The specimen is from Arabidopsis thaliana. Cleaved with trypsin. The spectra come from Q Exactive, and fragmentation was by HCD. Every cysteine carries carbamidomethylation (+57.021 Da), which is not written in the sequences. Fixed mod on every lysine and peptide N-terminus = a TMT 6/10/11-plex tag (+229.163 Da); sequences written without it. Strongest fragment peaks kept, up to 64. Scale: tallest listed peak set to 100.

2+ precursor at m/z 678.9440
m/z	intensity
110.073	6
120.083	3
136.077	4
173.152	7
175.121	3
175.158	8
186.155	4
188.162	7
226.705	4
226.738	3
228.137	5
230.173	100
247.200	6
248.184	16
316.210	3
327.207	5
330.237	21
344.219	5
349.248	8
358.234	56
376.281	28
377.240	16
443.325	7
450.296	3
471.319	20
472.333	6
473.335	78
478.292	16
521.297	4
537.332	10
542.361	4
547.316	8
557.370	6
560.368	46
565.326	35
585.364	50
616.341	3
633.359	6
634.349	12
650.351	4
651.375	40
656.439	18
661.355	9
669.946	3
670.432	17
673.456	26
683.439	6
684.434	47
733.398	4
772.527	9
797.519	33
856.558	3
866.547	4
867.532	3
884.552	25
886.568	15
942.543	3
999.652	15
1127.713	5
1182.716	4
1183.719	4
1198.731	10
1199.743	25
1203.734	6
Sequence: QLNVISPK (almost certain)
Modifications: only the fixed ones | Monoisotopic mass: 1355.8542 Da | Share of listed intensity explained: 66% | Precursor neutral mass: 1355.873 Da
Peak annotations:
110.073	6	none
120.083	3	none
136.077	4	none
173.152	7	none
175.121	3	none
175.158	8	none
186.155	4	none
188.162	7	none
226.705	4	none
226.738	3	none
228.137	5	int LN
230.173	100	tag ion
247.200	6	none
248.184	16	none
316.210	3	none
327.207	5	int LNV
330.237	21	a1
344.219	5	none
349.248	8	none
358.234	56	b1
376.281	28	y1
377.240	16	none
443.325	7	a2
450.296	3	none
471.319	20	b2
472.333	6	none
473.335	78	y2
478.292	16	none
521.297	4	none
537.332	10	none
542.361	4	y3-H2O
547.316	8	none
557.370	6	a3
560.368	46	y3
565.326	35	none
585.364	50	b3
616.341	3	none
633.359	6	none
634.349	12	none
650.351	4	none
651.375	40	none
656.439	18	a4
661.355	9	none
669.946	3	none
670.432	17	p-NH3++
673.456	26	y4
683.439	6	none
684.434	47	b4
733.398	4	none
772.527	9	y5
797.519	33	b5
856.558	3	a6
866.547	4	b6-H2O
867.532	3	b6-NH3
884.552	25	b6
886.568	15	y6
942.543	3	none
999.652	15	y7
1127.713	5	none
1182.716	4	none
1183.719	4	none
1198.731	10	none
1199.743	25	none
1203.734	6	none